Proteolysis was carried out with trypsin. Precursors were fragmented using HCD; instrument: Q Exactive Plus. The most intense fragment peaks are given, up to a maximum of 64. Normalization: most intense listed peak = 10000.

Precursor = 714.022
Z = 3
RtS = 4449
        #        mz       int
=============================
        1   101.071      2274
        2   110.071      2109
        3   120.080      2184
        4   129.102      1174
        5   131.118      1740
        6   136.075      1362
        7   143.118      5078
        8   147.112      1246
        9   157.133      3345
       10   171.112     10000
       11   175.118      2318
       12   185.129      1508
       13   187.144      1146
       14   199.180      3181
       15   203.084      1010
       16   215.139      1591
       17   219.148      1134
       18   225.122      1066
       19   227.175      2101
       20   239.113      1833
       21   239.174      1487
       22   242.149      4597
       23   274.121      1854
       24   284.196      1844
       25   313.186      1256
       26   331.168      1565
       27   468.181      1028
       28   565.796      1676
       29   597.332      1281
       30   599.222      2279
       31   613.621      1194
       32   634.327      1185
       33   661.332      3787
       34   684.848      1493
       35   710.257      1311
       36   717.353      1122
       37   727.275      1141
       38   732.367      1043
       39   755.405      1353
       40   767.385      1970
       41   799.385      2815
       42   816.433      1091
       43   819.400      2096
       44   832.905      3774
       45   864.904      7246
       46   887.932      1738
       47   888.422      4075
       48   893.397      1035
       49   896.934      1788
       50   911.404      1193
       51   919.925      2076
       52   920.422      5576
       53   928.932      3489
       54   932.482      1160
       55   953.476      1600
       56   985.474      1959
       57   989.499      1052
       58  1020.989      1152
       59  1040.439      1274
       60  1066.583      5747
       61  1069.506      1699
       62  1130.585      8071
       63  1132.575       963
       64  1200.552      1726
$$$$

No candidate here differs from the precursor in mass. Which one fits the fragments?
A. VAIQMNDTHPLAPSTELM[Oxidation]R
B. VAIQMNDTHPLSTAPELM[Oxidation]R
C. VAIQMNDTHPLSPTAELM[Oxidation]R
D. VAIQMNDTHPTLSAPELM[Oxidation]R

D; VAIQMNDTHPTLSAPELM[Oxidation]R. Matched b and y ion counts: 12 for A, 15 for B, 12 for C and 17 for D.

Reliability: very high, 99%
Explained peaks: [(175.118, "y1+"), (661.332, "y5+"), (331.168, "y5++"), (732.367, "y6+"), (819.400, "y7+"), (932.482, "y8+"), (1130.585, "y10+"), (565.796, "y10++"), (634.327, "y11++"), (684.848, "y12++"), (799.385, "y14++"), (864.904, "y15++"), (928.932, "y16++"), (985.474, "y17++"), (1020.989, "y18++"), (171.112, "b2+"), (284.196, "b3+"), (597.332, "y5-CH4SO+"), (755.405, "y7-CH4SO+"), (1066.583, "y10-CH4SO+"), (767.385, "y14-CH4SO++"), (832.905, "y15-CH4SO++"), (896.934, "y16-CH4SO++"), (919.925, "y16-H2O++"), (920.422, "y16-NH3++"), (953.476, "y17-CH4SO++"), (143.118, "a2+"), (157.133, "AI-CO internal"), (185.129, "AI internal"), (187.144, "TL-CO internal"), (215.139, "TL internal"), (239.113, "TH internal"), (242.149, "IQ internal"), (313.186, "AIQ internal"), (468.181, "NDTH internal"), (101.071, "imm(Q)"), (110.071, "imm(H)")]